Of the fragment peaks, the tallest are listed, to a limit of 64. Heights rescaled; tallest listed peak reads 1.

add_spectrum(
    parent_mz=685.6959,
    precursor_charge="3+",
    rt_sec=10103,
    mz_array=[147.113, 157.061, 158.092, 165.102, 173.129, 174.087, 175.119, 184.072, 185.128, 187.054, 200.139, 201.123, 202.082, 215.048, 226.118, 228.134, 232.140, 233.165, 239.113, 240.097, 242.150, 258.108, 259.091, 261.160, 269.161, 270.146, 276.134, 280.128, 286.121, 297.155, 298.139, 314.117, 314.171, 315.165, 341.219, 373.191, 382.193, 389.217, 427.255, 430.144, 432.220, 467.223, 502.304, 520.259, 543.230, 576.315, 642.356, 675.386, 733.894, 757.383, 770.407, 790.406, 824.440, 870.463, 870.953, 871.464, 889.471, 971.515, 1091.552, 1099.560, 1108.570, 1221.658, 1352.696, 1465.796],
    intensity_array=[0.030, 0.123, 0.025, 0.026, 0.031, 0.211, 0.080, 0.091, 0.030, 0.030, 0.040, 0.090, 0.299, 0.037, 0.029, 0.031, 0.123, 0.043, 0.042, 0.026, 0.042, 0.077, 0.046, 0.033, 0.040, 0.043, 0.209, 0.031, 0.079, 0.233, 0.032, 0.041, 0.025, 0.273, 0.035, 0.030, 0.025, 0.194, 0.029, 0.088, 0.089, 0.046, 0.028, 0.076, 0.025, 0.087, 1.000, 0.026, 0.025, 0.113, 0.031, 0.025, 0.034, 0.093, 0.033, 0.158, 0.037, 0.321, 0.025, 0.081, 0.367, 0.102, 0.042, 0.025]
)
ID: NSIFQLMIHTLDPLAEGR
Certainty: 99%
PTMs: none
Formula: C91H147N25O27S
Calculated mass: 2054.0619 Da
Bonds covered: 13 of 17
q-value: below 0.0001
Neutral mass: 2054.066 Da
Order taken from the database: N1-S2, F4-Q5, P13-L14, A15-E16
Marked peaks: y6 at 642.356 | y10 at 1108.570 | y9 at 971.515 | b2 at 202.082 | b3 at 315.165 | b3-H2O at 297.155 | a2 at 174.087 | internal FQ at 276.134 | internal IFQ at 389.217 | y2 at 232.140 | y7 at 757.383 | y11 at 1221.658 | y8 at 870.463 | b2-H2O at 184.072 | internal SI at 201.123 | y4 at 432.220 | y1 at 175.119 | internal AEG at 258.108 | internal FQLM at 520.259 | internal HTLD at 467.223 | internal IF-CO at 233.165 | internal QL at 242.150 | internal HT at 239.113 | y12 at 1352.696 | internal IF at 261.160 | y15(2+) at 870.953 | b3-NH3 at 298.139 | internal SI-CO at 173.129 | internal LA at 185.128 | internal QLM at 373.191 | internal IFQL at 502.304 | internal AEG-H2O at 240.097 | y13 at 1465.796 | y1-NH3 at 158.092 | internal MIH at 382.193 | internal LAE at 314.171 | y10-NH3 at 1091.552

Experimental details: The analysed material came from Mus musculus. The peptides come from proteins digested with trypsin. MS2 spectra: HCD, acquired on Q Exactive Plus.